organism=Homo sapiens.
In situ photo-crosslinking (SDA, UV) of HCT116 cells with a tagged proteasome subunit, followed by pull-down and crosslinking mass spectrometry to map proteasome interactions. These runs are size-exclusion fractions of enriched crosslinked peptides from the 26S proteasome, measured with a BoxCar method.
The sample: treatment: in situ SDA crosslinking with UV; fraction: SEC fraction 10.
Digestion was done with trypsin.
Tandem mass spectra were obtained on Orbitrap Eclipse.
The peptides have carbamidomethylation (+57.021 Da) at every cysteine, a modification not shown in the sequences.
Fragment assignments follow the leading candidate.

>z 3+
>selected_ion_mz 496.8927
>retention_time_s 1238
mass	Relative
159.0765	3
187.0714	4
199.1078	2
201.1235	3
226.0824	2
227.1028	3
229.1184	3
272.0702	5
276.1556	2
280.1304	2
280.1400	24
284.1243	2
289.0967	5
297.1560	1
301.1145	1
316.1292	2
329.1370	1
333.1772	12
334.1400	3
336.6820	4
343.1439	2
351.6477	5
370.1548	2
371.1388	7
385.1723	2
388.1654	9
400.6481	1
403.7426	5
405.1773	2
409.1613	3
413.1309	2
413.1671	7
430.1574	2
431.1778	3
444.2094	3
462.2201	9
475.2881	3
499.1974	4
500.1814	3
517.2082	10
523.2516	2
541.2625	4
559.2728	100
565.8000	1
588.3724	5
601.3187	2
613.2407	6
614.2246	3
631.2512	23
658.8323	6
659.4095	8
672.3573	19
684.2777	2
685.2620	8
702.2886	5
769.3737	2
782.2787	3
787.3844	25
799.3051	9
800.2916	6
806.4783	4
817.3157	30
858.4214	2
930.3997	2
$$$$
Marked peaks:
| m/z | ion |
|---|---|
| 159.0765 | internal AD-CO |
| 187.0714 | internal AD |
| 199.1078 | internal PE-CO |
| 201.1235 | internal VE-CO |
| 227.1028 | internal PE |
| 229.1184 | internal VE |
| 272.0702 | b2-NH3 |
| 276.1556 | y2 |
| 280.1400 | y5++ |
| 284.1243 | internal PEG |
| 289.0967 | b2 |
| 301.1145 | internal NAD |
| 333.1772 | y3 |
| 336.6820 | y6++ |
| 370.1548 | b3-H2O |
| 371.1388 | b3-NH3 |
| 388.1654 | b3 |
| 413.1671 | internal PEGE |
| 430.1574 | internal ENAD |
| 444.2094 | y4-H2O |
| 462.2201 | y4 |
| 499.1974 | b4-H2O |
| 500.1814 | b4-NH3 |
| 517.2082 | b4 |
| 541.2625 | y5-H2O |
| 559.2728 | y5 |
| 613.2407 | b5-H2O |
| 614.2246 | b5-NH3 |
| 631.2512 | b5 |
| 672.3573 | y6 |
| 684.2777 | b6-H2O |
| 685.2620 | b6-NH3 |
| 702.2886 | b6 |
| 769.3737 | y7-H2O |
| 787.3844 | y7 |
| 799.3051 | b7-H2O |
| 800.2916 | b7-NH3 |
| 817.3157 | b7 |
| 858.4214 | y8 |
| 930.3997 | b8 |
Potential peptides: {"QCVENADLPEGEK": 0.99}
Calculated monoisotopic mass: 1487.6562 Da
Error: +0.0 ppm
Bond coverage: 10 of 12
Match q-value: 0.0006
Source protein: 26S proteasome non-ATPase regulatory subunit 1 (PSMD1, Q99460)
Residues: 111-123
Species: Homo sapiens